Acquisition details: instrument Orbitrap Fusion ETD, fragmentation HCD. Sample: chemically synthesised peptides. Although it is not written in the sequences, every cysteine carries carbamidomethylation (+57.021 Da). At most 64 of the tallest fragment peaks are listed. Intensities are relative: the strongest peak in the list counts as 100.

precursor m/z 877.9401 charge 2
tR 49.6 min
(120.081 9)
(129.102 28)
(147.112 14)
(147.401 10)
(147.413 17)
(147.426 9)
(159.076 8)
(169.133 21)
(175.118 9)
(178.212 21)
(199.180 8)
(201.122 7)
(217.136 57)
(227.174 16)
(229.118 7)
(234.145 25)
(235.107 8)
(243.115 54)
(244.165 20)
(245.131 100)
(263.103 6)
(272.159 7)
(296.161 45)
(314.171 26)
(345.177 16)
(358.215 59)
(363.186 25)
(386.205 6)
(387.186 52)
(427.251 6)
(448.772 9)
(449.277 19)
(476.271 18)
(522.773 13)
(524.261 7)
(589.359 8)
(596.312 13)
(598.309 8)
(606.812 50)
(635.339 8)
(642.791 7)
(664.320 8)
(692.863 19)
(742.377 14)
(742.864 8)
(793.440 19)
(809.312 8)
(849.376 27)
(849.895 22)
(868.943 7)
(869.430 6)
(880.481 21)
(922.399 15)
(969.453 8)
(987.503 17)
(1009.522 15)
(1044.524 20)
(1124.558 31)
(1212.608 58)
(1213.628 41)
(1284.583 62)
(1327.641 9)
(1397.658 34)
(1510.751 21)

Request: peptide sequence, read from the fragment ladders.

The neutral mass of the precursor (m/z 877.9401, 2+) is 1753.866 Da.

Reading the y ions from the C-terminus, with water plus a proton (19.018) as the start:
y1 147.112: +128.094 = K
y2 234.145: +87.033 = S
y3 363.186: +129.041 = E
y4 476.271: +113.085 = L/I
y5 589.359: +113.088 = L/I
y7 793.440: +204.081 = a mass that would fit F + G
y8 880.481: +87.041 = S
y9 1009.522: +129.041 = E
y10 1124.558: +115.036 = D
y11 1284.583: +160.025 = C(+57.02)
y12 1397.658: +113.075 = L/I
y13 1510.751: +113.093 = L/I
Gap between the last y ion and the whole peptide (MH+): 244.12 = a mass that would fit F + P, or L/I + M

b series, N-terminal residue first, counted from a proton (1.007):
b2 245.131: +244.124 = a mass that would fit F + P, or L/I + M
b3 358.215: +113.084 = L/I

Result: (244.124 Da)LLCDES(204.081 Da)LLESK, incomplete where a mass is shown. Read L as L or I.

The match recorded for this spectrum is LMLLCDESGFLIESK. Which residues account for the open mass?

244.124: LM, 244.125 by calculation
204.081: GF, 204.090 by calculation
The whole peptide comes to 1753.863 Da, against 1753.866 measured.

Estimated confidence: 99%
Labelled peaks:
120.081  imm(F)
129.102  y1-18
147.112  y1
199.180  int(LL-28)
217.136  a2
227.174  int(LL)
234.145  y2
245.131  b2
345.177  y3-18
358.215  b3
363.186  y3
476.271  y4
589.359  y5
642.791  y11^2+
793.440  y7
868.943  prec-18^2+
869.430  prec-17^2+
880.481  y8
1009.522  y9
1124.558  y10
1284.583  y11
1397.658  y12
1510.751  y13